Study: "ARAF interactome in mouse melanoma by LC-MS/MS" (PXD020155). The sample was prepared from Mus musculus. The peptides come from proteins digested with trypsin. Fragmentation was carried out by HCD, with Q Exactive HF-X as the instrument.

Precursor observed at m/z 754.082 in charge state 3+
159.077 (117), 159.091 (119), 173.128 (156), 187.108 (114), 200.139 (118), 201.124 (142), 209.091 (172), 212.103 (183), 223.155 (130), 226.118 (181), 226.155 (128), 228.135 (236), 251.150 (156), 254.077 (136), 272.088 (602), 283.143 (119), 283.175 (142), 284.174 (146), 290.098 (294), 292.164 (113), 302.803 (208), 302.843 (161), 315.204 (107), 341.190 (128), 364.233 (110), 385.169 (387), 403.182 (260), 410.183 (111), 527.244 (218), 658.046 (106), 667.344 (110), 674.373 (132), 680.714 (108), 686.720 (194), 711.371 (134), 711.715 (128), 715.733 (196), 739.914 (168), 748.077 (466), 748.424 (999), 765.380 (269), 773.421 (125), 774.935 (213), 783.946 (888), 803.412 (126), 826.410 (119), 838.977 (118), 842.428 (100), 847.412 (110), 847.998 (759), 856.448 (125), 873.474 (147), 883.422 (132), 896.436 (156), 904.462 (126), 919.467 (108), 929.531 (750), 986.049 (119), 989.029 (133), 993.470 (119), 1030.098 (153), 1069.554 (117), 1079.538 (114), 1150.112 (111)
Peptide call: DSSLYKAPWARVLVYGLGHK
Estimated confidence: 0.90
Mods: none | Formula: C106H162N28O27 | Monoisotopic mass: 2259.2164 Da | Backbone bonds with an ion: 10 of 19 | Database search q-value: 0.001 | Species: Mus musculus
Fragment ions:
| m/z | ion |
|---|---|
| 284.174 | y2 |
| 341.190 | y3 |
| 674.373 | y6 |
| 773.421 | y7 |
| 748.424 | y13++ |
| 783.946 | y14++ |
| 847.998 | y15++ |
| 929.531 | y16++ |
| 715.733 | y19+++ |
| 290.098 | b3 |
| 403.182 | b4 |
| 765.380 | b7 |
| 989.029 | b18++ |
| 739.914 | y13-NH3++ |
| 272.088 | b3-H2O |
| 385.169 | b4-H2O |
| 748.077 | prec-H2O+++ |
| 173.128 | internal-SL-CO |
| 200.139 | internal-KA |
| 201.124 | internal-SL |
| 228.135 | internal-GLG |
| 292.164 | internal-YK |
| 159.091 | immonium W |